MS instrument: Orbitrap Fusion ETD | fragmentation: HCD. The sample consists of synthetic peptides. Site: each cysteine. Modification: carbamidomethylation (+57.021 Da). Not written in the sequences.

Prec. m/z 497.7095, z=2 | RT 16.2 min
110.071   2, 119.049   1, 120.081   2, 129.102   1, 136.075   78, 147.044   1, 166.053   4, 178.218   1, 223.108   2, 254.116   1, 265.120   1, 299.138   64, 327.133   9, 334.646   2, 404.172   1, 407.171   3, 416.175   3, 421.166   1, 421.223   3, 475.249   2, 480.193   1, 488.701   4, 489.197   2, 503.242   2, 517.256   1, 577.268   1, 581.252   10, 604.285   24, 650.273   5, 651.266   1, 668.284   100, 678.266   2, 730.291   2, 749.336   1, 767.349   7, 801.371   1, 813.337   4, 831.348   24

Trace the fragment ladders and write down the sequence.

Precursor record: m/z 497.7095 | charge 2+ | neutral mass 993.404 Da.

y series, C-terminal residue first, counted from water plus a proton (19.018):
y1 166.053: +147.035 = M(+15.99)
y2 265.120: +99.067 = V
y3 421.223: +156.103 = R
y4 581.252: +160.029 = C(+57.02)
y5 668.284: +87.032 = S
y6 831.348: +163.064 = Y
Spacing between the final y ion and MH+: 163.06 = Y

b series | from N-terminus | start H+ (1.007):
b2 327.133: +326.126 = maybe Y + Y
b 730.291: +403.158 = an unresolved gap
Step from the final b ion to the whole peptide (MH+ - H2O): 246.11 = maybe M(+15.99) + V; order not shown

Result: YYSCRVM[Oxidation], 993.405 Da (calculated).

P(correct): 99%
Peaks accounted for:
immonium Y 136.08
y1 166.05
y2 265.12
a2 299.14
b2 327.13
y5^2+ 334.65
internal SCR 404.17
y6-H2O^2+ 407.17
y6^2+ 416.18
y3 421.22
precursor-H2O^2+ 488.70
precursor-NH3^2+ 489.20
internal SCRV 503.24
y4-CH4SO 517.26
y4 581.25
y5-CH4SO 604.29
y5-H2O 650.27
y5-H2O isotope 651.27
y5 668.28
b5 730.29
y6-CH4SO 767.35
y6-H2O 813.34
y6 831.35